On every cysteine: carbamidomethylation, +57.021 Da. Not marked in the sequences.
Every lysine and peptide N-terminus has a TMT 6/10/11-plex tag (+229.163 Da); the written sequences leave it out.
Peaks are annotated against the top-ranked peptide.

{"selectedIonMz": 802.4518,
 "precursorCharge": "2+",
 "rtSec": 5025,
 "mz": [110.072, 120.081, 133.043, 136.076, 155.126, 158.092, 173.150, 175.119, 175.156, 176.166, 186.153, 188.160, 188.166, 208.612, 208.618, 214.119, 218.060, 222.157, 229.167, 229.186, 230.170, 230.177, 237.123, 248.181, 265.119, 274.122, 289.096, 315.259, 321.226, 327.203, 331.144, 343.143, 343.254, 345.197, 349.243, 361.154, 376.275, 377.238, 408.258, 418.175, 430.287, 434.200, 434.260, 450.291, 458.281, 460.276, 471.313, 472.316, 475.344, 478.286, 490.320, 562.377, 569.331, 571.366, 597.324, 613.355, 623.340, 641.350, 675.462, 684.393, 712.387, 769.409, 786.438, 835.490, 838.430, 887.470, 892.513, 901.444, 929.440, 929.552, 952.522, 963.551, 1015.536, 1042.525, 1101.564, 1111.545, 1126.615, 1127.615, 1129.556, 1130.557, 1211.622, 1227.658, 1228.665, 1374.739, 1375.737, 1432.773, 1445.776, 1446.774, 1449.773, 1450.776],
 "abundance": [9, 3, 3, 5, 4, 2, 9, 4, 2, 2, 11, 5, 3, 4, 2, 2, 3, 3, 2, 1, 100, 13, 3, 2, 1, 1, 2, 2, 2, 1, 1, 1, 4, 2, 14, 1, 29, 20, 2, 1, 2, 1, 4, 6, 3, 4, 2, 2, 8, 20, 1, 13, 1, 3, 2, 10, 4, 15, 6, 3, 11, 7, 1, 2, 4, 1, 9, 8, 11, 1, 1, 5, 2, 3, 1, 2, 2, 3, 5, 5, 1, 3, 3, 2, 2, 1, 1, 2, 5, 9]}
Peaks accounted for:
376.275 y1 +K
475.344 y2 +V
562.377 y3 +S
675.462 y4 +L
835.490 y5 +C
892.513 y6 +G
963.551 y7 +A
1126.615 y8 +Y
1227.658 y9 +T
377.238 b1 +F
478.286 b2 +T
641.350 b3 +Y
712.387 b4 +A
769.409 b5 +G
929.440 b6 +C
1042.525 b7 +L
1129.556 b8 +S
460.276 b2-H2O
623.340 b3-H2O
1111.545 b8-H2O
349.243 a1
450.291 a2
613.355 a3
684.393 a4
901.444 a6
1101.564 a8
218.060 int GC
237.123 int TY-CO
265.119 int TY
274.122 int CL
289.096 int AGC
331.144 int GCL
343.143 int CLS-H2O
361.154 int CLS
418.175 int GCLS
120.081 imm(F)
133.043 imm(C(cam))
136.076 imm(Y)
230.170 intact tag
1127.615 y8 iso1
1130.557 b8 iso1
1228.665 y9 iso1
Best hit: FTYAGCLSVK
Conf.: 99%
Modified residues: only the fixed ones | Mass error: +2.8 ppm | Backbone bonds with an ion: 9 of 9 | Protein match: CCN family member 1 (CCN1, O00622) | Location: 298-307 | Measured neutral mass: 1602.889 Da | Order not shown by the fragments: none

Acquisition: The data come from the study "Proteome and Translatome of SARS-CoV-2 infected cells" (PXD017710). The analysed material came from Homo sapiens. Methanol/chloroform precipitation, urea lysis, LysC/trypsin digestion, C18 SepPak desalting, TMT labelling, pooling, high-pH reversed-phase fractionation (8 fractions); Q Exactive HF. Sample details: run type: fraction series; material: cells; fraction: 7. Proteins were cut into peptides with trypsin. Spectra were acquired by HCD fragmentation; the instrument was Q Exactive HF.